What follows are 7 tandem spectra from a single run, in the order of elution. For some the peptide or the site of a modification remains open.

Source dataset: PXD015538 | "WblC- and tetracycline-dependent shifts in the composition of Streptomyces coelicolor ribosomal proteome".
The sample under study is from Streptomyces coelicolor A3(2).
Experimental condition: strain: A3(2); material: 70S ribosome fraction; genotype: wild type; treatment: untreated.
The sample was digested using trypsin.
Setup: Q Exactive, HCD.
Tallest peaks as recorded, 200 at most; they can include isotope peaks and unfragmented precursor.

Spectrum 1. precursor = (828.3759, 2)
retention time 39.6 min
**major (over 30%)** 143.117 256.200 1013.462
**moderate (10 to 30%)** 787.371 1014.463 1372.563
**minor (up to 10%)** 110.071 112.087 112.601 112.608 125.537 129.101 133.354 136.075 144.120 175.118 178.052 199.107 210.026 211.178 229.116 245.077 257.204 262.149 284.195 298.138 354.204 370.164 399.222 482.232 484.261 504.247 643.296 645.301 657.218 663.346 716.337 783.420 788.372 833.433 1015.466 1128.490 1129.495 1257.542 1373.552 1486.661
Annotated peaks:
| m/z | ion |
|---|---|
| 175.118 | y1 |
| 262.149 | y2 |
| 482.232 | y4 |
| 645.301 | y5 |
| 716.337 | y6 |
| 787.371 | y7 |
| 1013.462 | y9 |
| 1128.490 | y10 |
| 1257.542 | y11 |
| 1372.563 | y12 |
| 284.195 | b2 |
| 399.222 | b3 |
| 643.296 | b5 |
| 143.117 | a1 |
| 256.200 | a2 |
| 229.116 | internal LD |
| 245.077 | internal DE |
| 298.138 | internal PEA |
| 112.087 | imm(R-NH3) |
| 136.075 | imm(Y) |
| 144.120 | a1 M+1 |
| 257.204 | a2 M+1 |
| 788.372 | y7 M+1 |
| 1014.463 | y9 M+1 |
| 1015.466 | y9 M+2 |
| 1129.495 | y10 M+1 |
Leading candidate: [Carbamidomethyl]-LLDEDPEAAYGYSR
How sure: 70%
Lower-ranked matches: none found
Precursor neutral mass: 1654.737 Da

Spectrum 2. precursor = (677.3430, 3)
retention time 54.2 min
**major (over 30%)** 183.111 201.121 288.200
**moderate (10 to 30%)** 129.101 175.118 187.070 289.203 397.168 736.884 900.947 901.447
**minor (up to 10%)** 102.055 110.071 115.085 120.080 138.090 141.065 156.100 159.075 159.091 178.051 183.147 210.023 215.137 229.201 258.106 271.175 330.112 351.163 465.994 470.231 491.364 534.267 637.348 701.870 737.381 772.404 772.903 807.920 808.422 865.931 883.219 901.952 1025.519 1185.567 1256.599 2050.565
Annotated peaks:
| m/z | ion |
|---|---|
| 175.118 | y1 |
| 288.200 | y2 |
| 736.884 | y13^2+ |
| 772.404 | y14^2+ |
| 807.920 | y15^2+ |
| 900.947 | y17^2+ |
| 271.175 | y2-NH3 |
| 397.168 | b4-H2O |
| 102.055 | a1 |
| 201.121 | a2 |
| 159.075 | internal AD-CO |
| 187.070 | internal AD |
| 258.106 | internal ADA |
| 289.203 | y2 M+1 |
| 737.381 | y13^2+ M+1 |
| 772.903 | y14^2+ M+1 |
| 808.422 | y15^2+ M+1 |
| 901.447 | y17^2+ M+1 |
| 901.952 | y17^2+ M+2 |
Leading candidate: EVADAAAEEGRSLEVVDLR via the M+1 peak
How sure: 90%
Lower-ranked matches: none found
Modifications: none
Formula: C84H141N25O33
Calculated mass: 2028.0124 Da
Intensity explained: 66%
Cleavages seen: 6 of 18
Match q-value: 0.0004
Protein: Branched-chain alpha keto acid dehydrogenase E1 beta subunit (bkdB1, Q9XA61)
Precursor neutral mass: 2029.007 Da (M+1 peak)

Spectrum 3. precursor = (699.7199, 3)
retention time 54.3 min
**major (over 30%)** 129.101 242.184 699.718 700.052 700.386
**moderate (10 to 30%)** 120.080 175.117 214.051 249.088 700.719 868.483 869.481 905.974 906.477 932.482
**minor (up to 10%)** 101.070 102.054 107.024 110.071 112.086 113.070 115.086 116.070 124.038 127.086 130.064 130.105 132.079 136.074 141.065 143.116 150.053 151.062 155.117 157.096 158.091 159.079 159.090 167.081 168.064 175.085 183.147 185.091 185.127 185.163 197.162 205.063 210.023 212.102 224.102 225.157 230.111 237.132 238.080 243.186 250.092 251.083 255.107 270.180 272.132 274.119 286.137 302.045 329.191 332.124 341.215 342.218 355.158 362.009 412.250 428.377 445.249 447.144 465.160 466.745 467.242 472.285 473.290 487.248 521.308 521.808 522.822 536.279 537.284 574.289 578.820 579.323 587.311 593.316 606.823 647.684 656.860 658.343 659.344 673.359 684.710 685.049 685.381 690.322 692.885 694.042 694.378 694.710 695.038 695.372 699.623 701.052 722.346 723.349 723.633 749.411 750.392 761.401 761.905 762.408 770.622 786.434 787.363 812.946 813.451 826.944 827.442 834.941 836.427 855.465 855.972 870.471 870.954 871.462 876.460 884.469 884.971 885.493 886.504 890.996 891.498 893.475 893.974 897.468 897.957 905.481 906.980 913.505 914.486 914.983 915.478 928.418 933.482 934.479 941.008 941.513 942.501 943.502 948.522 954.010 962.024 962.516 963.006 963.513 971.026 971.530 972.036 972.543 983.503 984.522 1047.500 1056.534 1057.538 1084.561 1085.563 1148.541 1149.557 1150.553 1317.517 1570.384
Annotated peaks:
| m/z | ion |
|---|---|
| 175.117 | y1 |
| 445.249 | y4 |
| 574.289 | y5 |
| 673.359 | y6 |
| 786.434 | y7 |
| 521.308 | y9^2+ |
| 578.820 | y10^2+ |
| 914.486 | y16^2+ |
| 971.026 | y17^2+ |
| 647.684 | y17^3+ |
| 157.096 | b1 |
| 270.180 | b2 |
| 341.215 | b3 |
| 412.250 | b4 |
| 941.513 | b8 |
| 1056.534 | b9 |
| 606.823 | b10^2+ |
| 826.944 | b14^2+ |
| 855.465 | b15^2+ |
| 962.024 | b17^2+ |
| 158.091 | y1-NH3 |
| 272.132 | y2-NH3 |
| 868.483 | y8-NH3 |
| 761.401 | y13-NH3^2+ |
| 834.941 | y14-NH3^2+ |
| 905.481 | y16-H2O^2+ |
| 905.974 | y16-NH3^2+ |
| 962.516 | y17-NH3^2+ |
| 129.101 | a1 |
| 242.184 | a2 |
| 694.042 | prec-NH3^3+ |
| 699.718 | prec^3+ |
| 185.127 | internal IA |
| 286.137 | internal VEG |
| 102.054 | imm(E) |
| 112.086 | imm(R-NH3) |
| 120.080 | imm(F) |
| 130.105 | a1 M+1 |
| 243.186 | a2 M+1 |
| 342.218 | b3 M+1 |
| 521.808 | y9^2+ M+1 |
| 579.323 | y10^2+ M+1 |
| 694.378 | prec-NH3^3+ M+1 |
| 694.710 | prec-NH3^3+ M+2 |
| 695.038 | prec-NH3^3+ M+3 |
| 700.052 | prec^3+ M+1 |
| 700.386 | prec^3+ M+2 |
| 700.719 | prec^3+ M+3 |
| 761.905 | y13-NH3^2+ M+1 |
| 762.408 | y13-NH3^2+ M+2 |
| 827.442 | b14^2+ M+1 |
| 855.972 | b15^2+ M+1 |
| 869.481 | y8-NH3 M+1 |
| 906.477 | y16-NH3^2+ M+1 |
| 906.980 | y16-NH3^2+ M+2 |
| 914.983 | y16^2+ M+1 |
| 915.478 | y16^2+ M+2 |
| 971.530 | y17^2+ M+1 |
| 972.036 | y17^2+ M+2 |
| 972.543 | y17^2+ M+3 |
| 1057.538 | b9 M+1 |
Leading candidate: [Carbamidomethyl]-VIAAFPREDRVLVEGVNR
How sure: 90%
Lower-ranked matches: none found
Modifications: carbamidomethylation on the N-terminus
Formula: C92H153N29O27
Calculated mass: 2096.1491 Da
Precursor mass error: -5.3 ppm
Intensity explained: 69%
Cleavages seen: 13 of 17
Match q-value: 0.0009
Protein: Large ribosomal subunit protein uL24 (rplX, Q9L0C9)
Precursor neutral mass: 2096.138 Da

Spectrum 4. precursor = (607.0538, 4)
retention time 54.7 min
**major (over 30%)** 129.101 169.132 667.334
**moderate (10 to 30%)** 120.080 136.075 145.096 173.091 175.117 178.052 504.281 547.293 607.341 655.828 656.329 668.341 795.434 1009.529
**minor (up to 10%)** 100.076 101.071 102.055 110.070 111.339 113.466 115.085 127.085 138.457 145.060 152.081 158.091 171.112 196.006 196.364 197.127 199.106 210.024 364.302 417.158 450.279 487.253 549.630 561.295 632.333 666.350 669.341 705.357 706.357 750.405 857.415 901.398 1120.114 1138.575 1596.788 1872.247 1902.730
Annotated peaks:
| m/z | ion |
|---|---|
| 175.117 | y1 |
| 504.281 | y4 |
| 667.334 | y5 |
| 795.434 | y6 |
| 1009.529 | y8 |
| 1138.575 | y9 |
| 655.828 | y11^2+ |
| 705.357 | y12^2+ |
| 561.295 | b5 |
| 632.333 | b6 |
| 158.091 | y1-NH3 |
| 487.253 | y4-NH3 |
| 199.106 | b4-NH3^2+ |
| 901.398 | b9-NH3 |
| 145.060 | a2 |
| 145.096 | internal TA-CO |
| 169.132 | internal PV-CO |
| 171.112 | internal GL |
| 173.091 | internal TA |
| 197.127 | internal PV |
| 417.158 | internal TAED |
| 102.055 | imm(E) |
| 120.080 | imm(F) |
| 136.075 | imm(Y) |
| 656.329 | y11^2+ M+1 |
| 668.341 | y5 M+1 |
| 669.341 | y5 M+2 |
Leading candidate: DGLKFANGDPVTAEDVKYSIER via the M+1 peak
How sure: 85%
Lower-ranked matches: DGLKFAN[Deamidated]GDPVTAEDVKYSIER (5%)
Deamidation and a 13C precursor both add about 1 Da.
Modifications: none
Formula: C106H166N28O37
Calculated mass: 2423.1969 Da
Intensity explained: 57%
Cleavages seen: 10 of 21
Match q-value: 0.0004
Protein: Lipoprotein oligopeptide binding protein (SCO1655, Q9RJ53)
Precursor neutral mass: 2424.186 Da (M+1 peak)

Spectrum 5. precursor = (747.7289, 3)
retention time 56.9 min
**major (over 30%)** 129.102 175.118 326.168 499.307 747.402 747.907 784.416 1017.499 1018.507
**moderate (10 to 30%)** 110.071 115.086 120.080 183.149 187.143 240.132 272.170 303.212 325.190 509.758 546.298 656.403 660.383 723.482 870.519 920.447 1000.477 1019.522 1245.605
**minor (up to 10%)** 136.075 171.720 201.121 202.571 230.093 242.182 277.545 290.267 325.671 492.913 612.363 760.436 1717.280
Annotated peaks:
| m/z | ion |
|---|---|
| 175.118 | y1 |
| 303.212 | y2 |
| 546.298 | y5 |
| 760.436 | y7 |
| 920.447 | y8 |
| 1017.499 | y9 |
| 1245.605 | y11 |
| 242.182 | b2 |
| 784.416 | b7 |
| 1000.477 | y9-NH3 |
| 326.168 | internal PID |
| 1018.507 | y9 M+1 |
Leading candidate: LKELADNPIDLPC[Carbamidomethyl]TIGGEKR via the M+2 peak
How sure: 90%
Lower-ranked matches: none found
Modifications: carbamidomethylation on C13
Formula: C96H163N27O32S
Calculated mass: 2238.1678 Da
Intensity explained: 38%
Cleavages seen: 9 of 19
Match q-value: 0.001
Protein: L-glutamate gamma-semialdehyde dehydrogenase (SCO5520, Q8CJR1)
Precursor neutral mass: 2240.165 Da (M+2 peak)

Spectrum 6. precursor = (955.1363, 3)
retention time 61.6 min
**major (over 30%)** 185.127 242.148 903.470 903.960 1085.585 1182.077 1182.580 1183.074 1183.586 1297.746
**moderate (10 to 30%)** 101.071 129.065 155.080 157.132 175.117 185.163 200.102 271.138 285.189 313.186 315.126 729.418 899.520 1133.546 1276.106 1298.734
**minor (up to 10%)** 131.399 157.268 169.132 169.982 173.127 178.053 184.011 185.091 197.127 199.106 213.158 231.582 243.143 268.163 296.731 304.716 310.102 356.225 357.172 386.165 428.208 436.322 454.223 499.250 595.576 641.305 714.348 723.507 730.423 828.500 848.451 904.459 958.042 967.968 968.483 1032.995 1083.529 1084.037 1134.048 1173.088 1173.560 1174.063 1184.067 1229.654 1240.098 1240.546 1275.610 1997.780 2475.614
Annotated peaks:
| m/z | ion |
|---|---|
| 175.117 | y1 |
| 848.451 | y7 |
| 903.470 | y16^2+ |
| 967.968 | y17^2+ |
| 1133.546 | y20^2+ |
| 1182.077 | y21^2+ |
| 185.127 | b2 |
| 242.148 | b3 |
| 313.186 | b4 |
| 499.250 | b6 |
| 356.225 | y3-NH3 |
| 1173.088 | y21-H2O^2+ |
| 1173.560 | y21-NH3^2+ |
| 157.132 | a2 |
| 285.189 | a4 |
| 200.102 | internal AGA |
| 268.163 | internal PVA |
| 271.138 | internal AGAA |
| 315.126 | internal GAAD |
| 101.071 | imm(Q) |
| 1134.048 | y20^2+ M+1 |
| 1174.063 | y21-NH3^2+ M+1 |
| 1182.580 | y21^2+ M+1 |
| 1183.074 | y21^2+ M+2 |
| 1183.586 | y21^2+ M+3 |
Leading candidate: LAGAADPTTEEPVAFTGRNDEFAQVVR via the M+2 peak
How sure: 85%
Lower-ranked matches: none found
Modifications: none
Formula: C124H193N35O43
Calculated mass: 2860.3992 Da
Intensity explained: 58%
Cleavages seen: 9 of 26
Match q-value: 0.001
Protein: Signal transduction histidine-protein kinase/phosphatase MprB (cvnA5, Q8CJR8)
Precursor neutral mass: 2862.387 Da (M+2 peak)

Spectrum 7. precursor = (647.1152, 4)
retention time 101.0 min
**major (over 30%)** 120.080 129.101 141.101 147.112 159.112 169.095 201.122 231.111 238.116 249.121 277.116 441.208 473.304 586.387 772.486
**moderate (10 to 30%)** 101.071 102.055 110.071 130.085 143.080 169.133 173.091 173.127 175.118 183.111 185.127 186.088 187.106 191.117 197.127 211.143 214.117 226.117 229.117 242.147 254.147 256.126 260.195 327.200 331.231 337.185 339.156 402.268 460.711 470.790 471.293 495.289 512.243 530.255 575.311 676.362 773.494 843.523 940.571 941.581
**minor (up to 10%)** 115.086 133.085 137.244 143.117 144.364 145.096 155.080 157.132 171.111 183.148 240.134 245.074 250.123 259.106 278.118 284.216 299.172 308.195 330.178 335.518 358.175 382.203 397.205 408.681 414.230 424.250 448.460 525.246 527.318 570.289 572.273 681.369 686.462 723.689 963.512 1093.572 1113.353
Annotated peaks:
| m/z | ion |
|---|---|
| 147.112 | y1 |
| 260.195 | y2 |
| 331.231 | y3 |
| 402.268 | y4 |
| 473.304 | y5 |
| 586.387 | y6 |
| 772.486 | y8 |
| 843.523 | y9 |
| 940.571 | y10 |
| 470.790 | y10^2+ |
| 277.116 | b2 |
| 129.101 | y1-H2O |
| 130.085 | y1-NH3 |
| 259.106 | b2-H2O |
| 358.175 | b3-H2O |
| 530.255 | b5-H2O |
| 102.055 | a1 |
| 249.121 | a2 |
| 214.117 | internal AAA |
| 238.116 | internal PAS-H2O |
| 256.126 | internal PAS |
| 327.200 | internal LAAA |
| 414.230 | internal TALQ |
| 101.071 | imm(Q) |
| 120.080 | imm(F) |
| 250.123 | a2 M+1 |
| 278.118 | b2 M+1 |
| 471.293 | y10^2+ M+1 |
| 773.494 | y8 M+1 |
| 941.581 | y10 M+1 |
Leading candidate: EFVTALQLDTKLDGIPASVLAAALK via the M+1 peak
How sure: 75%
Lower-ranked matches: EFVTALQ[Deamidated]LDTKLDGIPASVLAAALK (15%)
Deamidation and a 13C precursor both add about 1 Da.
Protein: Polyribonucleotide nucleotidyltransferase (pnp, Q8CJQ6)
Precursor neutral mass: 2584.432 Da (M+1 peak)